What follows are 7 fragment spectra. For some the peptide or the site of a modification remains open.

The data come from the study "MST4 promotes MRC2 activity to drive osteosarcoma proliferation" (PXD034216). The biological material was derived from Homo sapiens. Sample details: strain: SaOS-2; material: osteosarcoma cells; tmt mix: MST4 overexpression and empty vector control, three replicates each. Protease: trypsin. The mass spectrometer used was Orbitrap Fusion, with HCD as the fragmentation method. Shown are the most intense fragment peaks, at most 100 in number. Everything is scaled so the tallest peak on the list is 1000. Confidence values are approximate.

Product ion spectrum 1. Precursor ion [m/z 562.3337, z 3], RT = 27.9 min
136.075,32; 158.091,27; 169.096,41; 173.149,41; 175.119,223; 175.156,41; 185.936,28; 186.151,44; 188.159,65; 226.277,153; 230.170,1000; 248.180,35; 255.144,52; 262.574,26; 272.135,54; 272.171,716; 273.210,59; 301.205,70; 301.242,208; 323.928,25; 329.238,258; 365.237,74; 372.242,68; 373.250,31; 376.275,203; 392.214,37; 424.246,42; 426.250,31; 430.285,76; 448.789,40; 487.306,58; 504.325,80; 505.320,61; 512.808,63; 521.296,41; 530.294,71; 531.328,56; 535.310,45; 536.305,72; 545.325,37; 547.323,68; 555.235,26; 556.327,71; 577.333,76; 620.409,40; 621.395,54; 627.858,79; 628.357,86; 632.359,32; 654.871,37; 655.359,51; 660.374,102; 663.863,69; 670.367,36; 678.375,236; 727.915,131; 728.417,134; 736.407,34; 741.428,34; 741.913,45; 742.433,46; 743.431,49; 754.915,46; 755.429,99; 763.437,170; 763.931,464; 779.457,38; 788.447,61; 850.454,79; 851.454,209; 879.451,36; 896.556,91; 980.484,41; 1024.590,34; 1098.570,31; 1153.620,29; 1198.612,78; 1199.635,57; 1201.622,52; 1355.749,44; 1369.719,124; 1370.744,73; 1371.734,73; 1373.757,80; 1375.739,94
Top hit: no reliable match

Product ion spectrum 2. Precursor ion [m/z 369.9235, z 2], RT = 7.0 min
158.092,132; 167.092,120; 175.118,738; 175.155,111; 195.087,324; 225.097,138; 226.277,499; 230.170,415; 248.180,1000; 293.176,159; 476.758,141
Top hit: no reliable match

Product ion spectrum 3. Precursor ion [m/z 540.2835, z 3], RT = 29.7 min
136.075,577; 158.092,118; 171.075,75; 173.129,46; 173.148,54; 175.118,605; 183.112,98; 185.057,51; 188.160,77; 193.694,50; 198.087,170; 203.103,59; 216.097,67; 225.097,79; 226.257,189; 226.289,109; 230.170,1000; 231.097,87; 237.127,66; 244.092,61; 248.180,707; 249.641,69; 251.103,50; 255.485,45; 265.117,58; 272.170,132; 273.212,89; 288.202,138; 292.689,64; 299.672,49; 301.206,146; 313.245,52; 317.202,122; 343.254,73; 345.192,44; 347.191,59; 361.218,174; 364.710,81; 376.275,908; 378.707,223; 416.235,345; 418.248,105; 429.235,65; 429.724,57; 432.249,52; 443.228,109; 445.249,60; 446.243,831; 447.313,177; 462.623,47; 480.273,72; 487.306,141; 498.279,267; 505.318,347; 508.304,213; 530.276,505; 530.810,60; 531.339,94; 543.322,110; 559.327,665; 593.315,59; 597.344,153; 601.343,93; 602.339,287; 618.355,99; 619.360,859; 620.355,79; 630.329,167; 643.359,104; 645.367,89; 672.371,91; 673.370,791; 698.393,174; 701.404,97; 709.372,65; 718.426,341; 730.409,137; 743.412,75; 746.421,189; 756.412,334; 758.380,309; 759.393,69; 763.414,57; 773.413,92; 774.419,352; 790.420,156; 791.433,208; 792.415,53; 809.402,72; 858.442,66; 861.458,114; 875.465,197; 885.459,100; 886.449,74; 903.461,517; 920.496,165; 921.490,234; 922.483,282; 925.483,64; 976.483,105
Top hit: no confident match

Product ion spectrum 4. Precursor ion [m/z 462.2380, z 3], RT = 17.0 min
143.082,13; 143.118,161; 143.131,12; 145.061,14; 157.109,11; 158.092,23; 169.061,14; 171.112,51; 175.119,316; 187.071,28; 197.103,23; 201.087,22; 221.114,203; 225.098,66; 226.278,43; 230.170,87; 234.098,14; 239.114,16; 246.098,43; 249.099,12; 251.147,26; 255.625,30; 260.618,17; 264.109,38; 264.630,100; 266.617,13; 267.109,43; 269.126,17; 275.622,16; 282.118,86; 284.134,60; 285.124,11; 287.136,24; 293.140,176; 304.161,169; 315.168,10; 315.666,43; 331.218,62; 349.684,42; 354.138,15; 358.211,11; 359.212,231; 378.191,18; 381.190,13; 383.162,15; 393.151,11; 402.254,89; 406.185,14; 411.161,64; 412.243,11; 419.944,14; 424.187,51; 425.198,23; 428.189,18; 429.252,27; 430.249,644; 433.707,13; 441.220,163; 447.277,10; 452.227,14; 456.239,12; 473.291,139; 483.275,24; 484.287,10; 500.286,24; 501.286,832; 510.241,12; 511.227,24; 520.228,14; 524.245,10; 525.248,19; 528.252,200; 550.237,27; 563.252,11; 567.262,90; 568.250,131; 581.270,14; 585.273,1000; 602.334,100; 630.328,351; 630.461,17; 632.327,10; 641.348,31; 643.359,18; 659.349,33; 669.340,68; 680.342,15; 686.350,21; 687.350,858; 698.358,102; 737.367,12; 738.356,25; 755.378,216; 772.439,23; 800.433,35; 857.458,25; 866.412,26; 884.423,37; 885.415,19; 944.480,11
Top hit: unidentified

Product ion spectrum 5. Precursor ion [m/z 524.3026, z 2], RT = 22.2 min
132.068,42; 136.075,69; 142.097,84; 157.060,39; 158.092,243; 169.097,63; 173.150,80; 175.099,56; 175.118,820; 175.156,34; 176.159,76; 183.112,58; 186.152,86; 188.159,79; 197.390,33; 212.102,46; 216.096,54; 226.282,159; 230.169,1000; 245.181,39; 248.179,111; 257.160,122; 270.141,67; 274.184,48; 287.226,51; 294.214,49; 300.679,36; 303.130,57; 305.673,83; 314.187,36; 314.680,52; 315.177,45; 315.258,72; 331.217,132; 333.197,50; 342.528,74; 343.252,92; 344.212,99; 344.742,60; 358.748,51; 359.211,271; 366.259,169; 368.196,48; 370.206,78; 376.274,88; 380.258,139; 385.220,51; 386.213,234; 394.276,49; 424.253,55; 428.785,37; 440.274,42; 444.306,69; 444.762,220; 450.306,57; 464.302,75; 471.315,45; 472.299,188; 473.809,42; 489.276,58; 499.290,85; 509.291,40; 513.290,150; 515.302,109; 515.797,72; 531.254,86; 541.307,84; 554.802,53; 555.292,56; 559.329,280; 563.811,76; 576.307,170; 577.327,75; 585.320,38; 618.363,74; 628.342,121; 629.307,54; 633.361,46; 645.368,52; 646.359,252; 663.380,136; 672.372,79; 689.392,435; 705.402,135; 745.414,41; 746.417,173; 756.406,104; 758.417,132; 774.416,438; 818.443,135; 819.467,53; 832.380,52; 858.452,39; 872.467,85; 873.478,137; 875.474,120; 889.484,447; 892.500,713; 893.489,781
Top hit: (+229.16)-ELSSQVR, high, 85%
Formula: C41[13C]4H79N12[15N]O15
Annotation: 158.092: y1-NH3+, 175.118: y1+, 230.169: cleaved tag, 257.160: y2-NH3+, 274.184: y2+, 303.130: internal SSQ, 331.217: a1+, 359.211: b1+, 385.220: y3-NH3+, 472.299: b2+, 489.276: y4+, 515.302: precursor-H2O++, 559.329: b3+, 576.307: y5+, 618.363: a4+, 628.342: b4-H2O+, 646.359: b4+, 689.392: y6+, 746.417: a5+, 756.406: b5-H2O+, 774.416: b5+, 873.478: b6+

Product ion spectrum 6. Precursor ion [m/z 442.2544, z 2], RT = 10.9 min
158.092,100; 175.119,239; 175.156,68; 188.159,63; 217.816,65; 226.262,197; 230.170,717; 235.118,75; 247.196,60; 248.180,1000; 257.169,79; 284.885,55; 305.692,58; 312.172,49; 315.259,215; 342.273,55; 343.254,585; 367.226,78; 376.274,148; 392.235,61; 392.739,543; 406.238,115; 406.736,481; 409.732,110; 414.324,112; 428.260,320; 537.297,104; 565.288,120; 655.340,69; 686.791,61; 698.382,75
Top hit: no peptide assigned

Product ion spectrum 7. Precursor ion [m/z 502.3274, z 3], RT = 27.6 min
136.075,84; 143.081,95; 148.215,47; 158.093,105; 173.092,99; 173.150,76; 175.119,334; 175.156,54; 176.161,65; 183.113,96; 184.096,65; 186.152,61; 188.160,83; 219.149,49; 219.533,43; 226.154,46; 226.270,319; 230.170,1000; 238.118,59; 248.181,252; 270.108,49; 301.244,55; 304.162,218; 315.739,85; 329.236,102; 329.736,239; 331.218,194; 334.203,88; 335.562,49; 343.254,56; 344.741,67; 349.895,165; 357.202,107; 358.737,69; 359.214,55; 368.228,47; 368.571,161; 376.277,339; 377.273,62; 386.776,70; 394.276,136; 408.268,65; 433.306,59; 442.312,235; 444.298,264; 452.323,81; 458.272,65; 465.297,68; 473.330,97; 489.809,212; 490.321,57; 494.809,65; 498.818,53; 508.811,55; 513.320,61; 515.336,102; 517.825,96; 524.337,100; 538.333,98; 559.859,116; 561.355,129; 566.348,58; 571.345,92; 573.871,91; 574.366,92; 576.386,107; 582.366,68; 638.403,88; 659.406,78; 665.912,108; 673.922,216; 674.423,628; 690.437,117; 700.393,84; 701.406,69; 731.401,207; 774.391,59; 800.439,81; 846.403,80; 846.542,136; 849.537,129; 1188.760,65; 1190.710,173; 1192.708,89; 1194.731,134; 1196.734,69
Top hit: (+229.16)-EK(+229.16)VNSLK(+229.16), moderate, 80%
Annotation: 230.170: cleaved tag, 331.218: a1+, 358.737: b2++, 359.214: b1+, 376.277: y1+, 408.268: b3++, 465.297: b4++, 508.811: b5++, 576.386: y3+, 690.437: y4+